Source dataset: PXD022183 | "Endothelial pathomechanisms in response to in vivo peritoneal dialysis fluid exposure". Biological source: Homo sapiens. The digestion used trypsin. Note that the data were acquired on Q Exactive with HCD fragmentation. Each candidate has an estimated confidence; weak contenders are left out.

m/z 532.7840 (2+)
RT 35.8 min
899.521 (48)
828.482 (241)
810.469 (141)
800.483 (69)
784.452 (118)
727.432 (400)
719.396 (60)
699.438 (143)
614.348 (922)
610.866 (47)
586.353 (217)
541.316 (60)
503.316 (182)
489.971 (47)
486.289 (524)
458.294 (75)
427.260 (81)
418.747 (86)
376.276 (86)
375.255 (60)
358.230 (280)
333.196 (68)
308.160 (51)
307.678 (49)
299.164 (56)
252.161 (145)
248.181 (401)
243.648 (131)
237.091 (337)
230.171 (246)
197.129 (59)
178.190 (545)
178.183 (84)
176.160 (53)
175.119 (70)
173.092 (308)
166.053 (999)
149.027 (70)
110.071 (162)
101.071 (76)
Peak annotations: y(1) (166.053), b(3) (614.348), b(2) (486.289), b(4) (727.432), y(2) (237.091), y(2)-CH4SO (173.092), b(1) (358.230), intact tag (230.171), b(5) (828.482), a(3) (586.353), a(4) (699.438), b(5)-H2O (810.469), immonium Q (101.071), a(2) (458.294), a(5) (800.483), b(6) (899.521)
Possible identities:
* (+229.16)-QQQLTAM(+15.99) [secure]
Formula: C41[13C]4H78N11[15N]O15S
Explained intensity: 64%
Termini: one end was not made by the enzyme